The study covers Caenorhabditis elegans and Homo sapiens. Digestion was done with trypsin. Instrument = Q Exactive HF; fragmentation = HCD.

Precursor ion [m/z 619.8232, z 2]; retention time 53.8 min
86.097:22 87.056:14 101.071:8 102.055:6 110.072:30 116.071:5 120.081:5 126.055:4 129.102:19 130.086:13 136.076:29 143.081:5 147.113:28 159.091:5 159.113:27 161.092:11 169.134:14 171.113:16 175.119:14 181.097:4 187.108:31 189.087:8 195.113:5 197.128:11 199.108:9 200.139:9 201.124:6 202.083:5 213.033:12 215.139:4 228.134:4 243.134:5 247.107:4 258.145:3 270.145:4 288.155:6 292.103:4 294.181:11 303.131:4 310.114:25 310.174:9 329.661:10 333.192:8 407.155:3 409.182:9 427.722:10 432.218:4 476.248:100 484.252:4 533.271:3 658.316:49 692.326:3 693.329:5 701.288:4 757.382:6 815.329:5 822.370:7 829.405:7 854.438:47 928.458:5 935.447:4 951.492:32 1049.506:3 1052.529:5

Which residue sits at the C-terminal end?
Arginine, written R.

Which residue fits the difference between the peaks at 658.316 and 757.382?
The residue mass of valine (V) is 99.068, which matches the gap of 99.066.

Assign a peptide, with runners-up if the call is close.
SVTPPVPEQER - 0.99

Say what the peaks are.
101.071,immonium Q
102.055,immonium E
159.113,a2
169.134,int(PV-28)
171.113,int(TP-28)
175.119,y1
181.097,int(TP-18)
187.108,b2
195.113,int(PP)
197.128,int(PV)
199.108,int(TP)
201.124,int(VT)
270.145,b3-18
288.155,b3
294.181,int(PPV)
329.661,y5(2+)
427.722,y7(2+)
432.218,y3
476.248,y8(2+)
658.316,y5
757.382,y6
854.438,y7
951.492,y8
1052.529,y9

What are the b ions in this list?
b2 and b3.

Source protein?
GPI inositol-deacylase (pgap-1, Q22561, Caenorhabditis elegans), residues 685 to 695.

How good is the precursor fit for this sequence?
Compared with the calculated m/z (619.8224), the error amounts to +1.3 ppm.